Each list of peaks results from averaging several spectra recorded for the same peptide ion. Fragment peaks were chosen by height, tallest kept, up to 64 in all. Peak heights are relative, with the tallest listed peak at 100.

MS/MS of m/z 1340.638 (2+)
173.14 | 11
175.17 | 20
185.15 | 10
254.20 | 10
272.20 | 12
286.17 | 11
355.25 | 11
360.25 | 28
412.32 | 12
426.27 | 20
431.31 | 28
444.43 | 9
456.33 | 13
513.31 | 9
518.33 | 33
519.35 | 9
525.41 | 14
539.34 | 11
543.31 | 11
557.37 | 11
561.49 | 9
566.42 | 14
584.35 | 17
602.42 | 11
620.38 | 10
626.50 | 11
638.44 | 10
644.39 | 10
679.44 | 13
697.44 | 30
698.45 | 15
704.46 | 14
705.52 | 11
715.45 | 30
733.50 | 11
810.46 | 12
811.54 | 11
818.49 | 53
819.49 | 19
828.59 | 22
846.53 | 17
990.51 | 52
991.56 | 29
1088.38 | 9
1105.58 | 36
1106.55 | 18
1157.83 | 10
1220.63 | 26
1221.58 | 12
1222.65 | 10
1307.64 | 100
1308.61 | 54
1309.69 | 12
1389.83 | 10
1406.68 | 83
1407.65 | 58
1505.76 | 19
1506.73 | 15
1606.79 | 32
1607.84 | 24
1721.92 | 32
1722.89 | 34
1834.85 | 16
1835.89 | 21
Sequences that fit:
  TAISTTSALLDTVVSDDGDNWSAGQR	very strong
Mods: none | Explained intensity: 76% | Residues whose order the peaks leave open: T1-A2, S4-A8, G18-D19, G24-Q25
Peak identities:
173.14 b2
175.17 y1
286.17 b3
355.25 b4-H2O
360.25 y3
431.31 y4
456.33 b5-H2O
518.33 y5
519.35 y5 M+1
557.37 b6-H2O
644.39 b7-H2O
704.46 y6
715.45 b8-H2O
733.50 b8
818.49 y7
819.49 y7 M+1
828.59 b9-H2O
846.53 b9
990.51 y9
991.56 y9 M+1
1105.58 y10
1106.55 y10 M+1
1157.83 b12-H2O
1220.63 y11
1221.58 y11 M+1
1307.64 y12
1308.61 y12 M+1
1406.68 y13
1407.65 y13 M+1
1505.76 y14
1506.73 y14 M+1
1606.79 y15
1607.84 y15 M+1
1721.92 y16
1722.89 y16 M+1
1834.85 y17
1835.89 y17 M+1

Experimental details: Species: Zea mays. The peptide ions were fragmented by HCD. Expect fragment mass errors of up to 0.5 m/z.